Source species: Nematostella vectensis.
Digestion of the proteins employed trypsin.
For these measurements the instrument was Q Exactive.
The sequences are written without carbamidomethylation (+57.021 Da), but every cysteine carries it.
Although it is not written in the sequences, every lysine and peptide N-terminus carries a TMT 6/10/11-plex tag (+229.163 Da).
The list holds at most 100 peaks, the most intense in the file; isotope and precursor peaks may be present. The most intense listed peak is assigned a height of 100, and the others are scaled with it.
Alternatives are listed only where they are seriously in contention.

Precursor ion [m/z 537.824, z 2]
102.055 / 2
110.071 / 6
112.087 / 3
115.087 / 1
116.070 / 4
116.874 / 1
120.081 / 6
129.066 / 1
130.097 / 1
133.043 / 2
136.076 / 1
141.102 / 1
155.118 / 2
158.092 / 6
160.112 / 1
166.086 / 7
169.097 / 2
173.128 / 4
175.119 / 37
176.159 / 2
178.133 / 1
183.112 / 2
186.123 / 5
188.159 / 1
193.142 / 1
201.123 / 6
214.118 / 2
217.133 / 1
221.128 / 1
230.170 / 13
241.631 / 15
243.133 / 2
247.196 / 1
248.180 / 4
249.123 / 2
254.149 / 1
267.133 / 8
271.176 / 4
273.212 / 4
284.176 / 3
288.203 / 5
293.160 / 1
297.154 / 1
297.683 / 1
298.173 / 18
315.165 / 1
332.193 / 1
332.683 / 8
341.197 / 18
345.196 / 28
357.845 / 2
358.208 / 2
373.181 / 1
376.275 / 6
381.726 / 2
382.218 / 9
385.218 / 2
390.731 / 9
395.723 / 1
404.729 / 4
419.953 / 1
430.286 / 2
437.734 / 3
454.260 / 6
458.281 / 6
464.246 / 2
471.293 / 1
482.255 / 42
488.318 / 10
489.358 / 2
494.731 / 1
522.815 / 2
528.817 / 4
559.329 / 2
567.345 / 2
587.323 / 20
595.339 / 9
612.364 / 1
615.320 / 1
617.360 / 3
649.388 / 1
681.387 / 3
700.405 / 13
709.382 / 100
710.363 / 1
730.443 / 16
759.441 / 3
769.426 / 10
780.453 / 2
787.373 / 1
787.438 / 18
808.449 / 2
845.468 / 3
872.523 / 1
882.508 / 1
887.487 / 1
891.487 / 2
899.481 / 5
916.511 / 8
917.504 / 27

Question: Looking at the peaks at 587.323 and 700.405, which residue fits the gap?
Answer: The interval measures 113.082 and matches leucine or isoleucine (L/I), residue mass 113.084.

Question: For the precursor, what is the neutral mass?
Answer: 1073.633 Da; that is (m/z − 1.00728) times 2.

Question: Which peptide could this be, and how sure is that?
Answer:
- DIELSIR, very strong, 99%

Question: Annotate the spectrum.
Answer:
| m/z | ion |
|---|---|
| 175.12 | y1 |
| 288.20 | y2 |
| 488.32 | y4 |
| 617.36 | y5 |
| 730.44 | y6 |
| 345.20 | b1 |
| 458.28 | b2 |
| 587.32 | b3 |
| 700.41 | b4 |
| 787.44 | b5 |
| 158.09 | y1-NH3 |
| 271.18 | y2-NH3 |
| 358.21 | y3-NH3 |
| 471.29 | y4-NH3 |
| 769.43 | b5-H2O |
| 882.51 | b6-H2O |
| 430.29 | a2 |
| 559.33 | a3 |
| 759.44 | a5 |
| 528.82 | precursor-H2O++ |
| 102.06 | imm(E) |
| 112.09 | imm(R-NH3) |
| 230.17 | whole tag |

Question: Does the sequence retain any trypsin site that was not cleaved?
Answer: None present.

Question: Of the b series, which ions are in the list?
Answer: b1, b2, b3, b4 and b5.

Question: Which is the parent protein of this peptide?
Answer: Potassium channel domain-containing protein (NEMVEDRAFT_v1g218492, A7SWC0), residues 79 to 85.